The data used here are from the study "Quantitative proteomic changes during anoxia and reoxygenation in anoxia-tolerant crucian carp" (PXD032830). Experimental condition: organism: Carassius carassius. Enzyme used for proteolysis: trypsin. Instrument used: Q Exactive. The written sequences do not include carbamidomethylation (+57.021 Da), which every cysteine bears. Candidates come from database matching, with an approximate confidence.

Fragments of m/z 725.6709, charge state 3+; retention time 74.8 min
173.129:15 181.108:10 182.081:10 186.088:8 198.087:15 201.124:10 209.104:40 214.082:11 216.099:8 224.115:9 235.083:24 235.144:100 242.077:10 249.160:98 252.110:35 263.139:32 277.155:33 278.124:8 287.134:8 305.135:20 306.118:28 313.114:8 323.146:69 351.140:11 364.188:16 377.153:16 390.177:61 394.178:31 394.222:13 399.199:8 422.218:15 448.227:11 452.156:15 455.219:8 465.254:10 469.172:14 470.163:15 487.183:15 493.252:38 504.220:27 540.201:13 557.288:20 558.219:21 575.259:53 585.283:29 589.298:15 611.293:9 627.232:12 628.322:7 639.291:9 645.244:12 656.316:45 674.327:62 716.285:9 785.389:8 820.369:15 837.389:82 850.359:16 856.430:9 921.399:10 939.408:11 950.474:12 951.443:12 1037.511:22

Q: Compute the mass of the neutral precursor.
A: Neutral mass: 2173.991 Da; formula: (m/z − 1.00728) × 3.

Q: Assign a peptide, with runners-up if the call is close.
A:
1. YISSGTDGSAAQSLYVANHAY 0.99

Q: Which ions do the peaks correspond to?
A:
* 182.081 = y1
* 198.087 = GSA-H2O internal
* 216.099 = GSA internal
* 249.160 = a2
* 277.155 = b2
* 287.134 = AQS internal
* 323.146 = ANH internal
* 364.188 = b3
* 390.177 = y3
* 422.218 = VANH internal
* 504.220 = y4
* 575.259 = y5
* 674.327 = y6
* 820.369 = y7-NH3
* 837.389 = y7
* 850.359 = b9-H2O
* 921.399 = b10-H2O
* 939.408 = b10
* 950.474 = y8
* 1037.511 = y9